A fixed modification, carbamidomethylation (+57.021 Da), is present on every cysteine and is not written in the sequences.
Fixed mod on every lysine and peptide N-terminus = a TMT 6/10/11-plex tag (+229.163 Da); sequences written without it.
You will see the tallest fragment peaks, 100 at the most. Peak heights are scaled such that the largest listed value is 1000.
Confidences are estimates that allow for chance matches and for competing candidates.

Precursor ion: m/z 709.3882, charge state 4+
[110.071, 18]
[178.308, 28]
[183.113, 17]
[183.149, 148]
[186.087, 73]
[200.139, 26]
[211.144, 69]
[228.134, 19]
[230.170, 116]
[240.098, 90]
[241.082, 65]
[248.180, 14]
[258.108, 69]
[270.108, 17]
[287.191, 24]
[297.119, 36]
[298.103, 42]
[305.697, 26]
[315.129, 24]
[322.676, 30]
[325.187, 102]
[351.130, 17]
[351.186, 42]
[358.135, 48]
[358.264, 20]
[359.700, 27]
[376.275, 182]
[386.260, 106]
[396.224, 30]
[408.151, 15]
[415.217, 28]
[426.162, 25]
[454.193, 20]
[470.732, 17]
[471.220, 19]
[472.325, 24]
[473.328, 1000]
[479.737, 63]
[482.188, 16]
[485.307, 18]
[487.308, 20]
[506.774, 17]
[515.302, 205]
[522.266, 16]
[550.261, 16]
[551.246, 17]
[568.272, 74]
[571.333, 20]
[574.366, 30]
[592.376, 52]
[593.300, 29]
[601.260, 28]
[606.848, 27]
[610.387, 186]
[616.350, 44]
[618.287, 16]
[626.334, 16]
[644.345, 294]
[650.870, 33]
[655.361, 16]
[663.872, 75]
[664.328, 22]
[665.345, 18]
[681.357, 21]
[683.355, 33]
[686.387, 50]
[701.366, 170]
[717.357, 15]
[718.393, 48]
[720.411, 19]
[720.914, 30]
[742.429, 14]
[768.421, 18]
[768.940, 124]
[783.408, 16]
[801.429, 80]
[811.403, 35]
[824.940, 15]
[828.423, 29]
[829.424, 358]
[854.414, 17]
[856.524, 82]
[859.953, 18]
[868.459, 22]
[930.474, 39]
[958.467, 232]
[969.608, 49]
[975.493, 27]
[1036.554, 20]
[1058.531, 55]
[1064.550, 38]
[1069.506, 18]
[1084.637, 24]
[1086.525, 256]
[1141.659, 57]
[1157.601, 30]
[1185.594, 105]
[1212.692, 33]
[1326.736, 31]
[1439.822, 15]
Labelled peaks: 110.07: immonium H, 183.15: int IP-28, 186.09: int GQ, 200.14: int QV-28, 211.14: int IP, 228.13: int QV, 230.17: intact tag, 240.10: int QE-18, 258.11: int QE, 287.19: b1, 297.12: int EGQ-18, 305.70: y3^2+, 315.13: int EGQ, 325.19: int PIN, 358.14: int NAGD, 358.26: a2, 376.28: y1, 386.26: b2, 396.22: int PINA, 473.33: y2, 485.31: y6^2+, 487.31: a3, 515.30: b3, 568.27: int PINAGD, 571.33: y8^2+, 592.38: y3-18, 606.85: y9^2+, 610.39: y3, 616.35: a4, 626.33: b4-18, 644.35: b4, 655.36: y10-17^2+, 663.87: y10^2+, 683.36: b5-18, 701.37: b5, 720.41: y11^2+, 720.91: y11^2+ isotope, 768.94: y12^2+, 801.43: a6, 829.42: b6, 856.52: y5, 930.47: a7, 958.47: b7, 969.61: y6, 1058.53: a8, 1069.51: b8-17, 1084.64: y7, 1086.53: b8, 1141.66: y8, 1157.60: a9, 1185.59: b9, 1212.69: y9, 1326.74: y10, 1439.82: y11
Rank 1: GVEEGQEQVIPINAGDLFVHPK (prob. 99%)
Modified residues: only the fixed ones
Calculated mass: 2833.5380 Da
Precursor error: -5.0 ppm
Backbone bonds with an ion: 20 of 21
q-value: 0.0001
Protein: Chymotrypsin-like elastase family member 3B (Cela3b, Q9CQ52)
Location: 90-111
Protein's organism: Mus musculus
Precursor neutral mass: 2833.524 Da
Order not shown by the fragments: F18-V19

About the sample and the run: The sample analysed here came from Mus musculus. Sample details: material: jejunal tissue. Digestion of the proteins employed trypsin. Peptides were fragmented with HCD and the spectra were recorded on Orbitrap Fusion Lumos.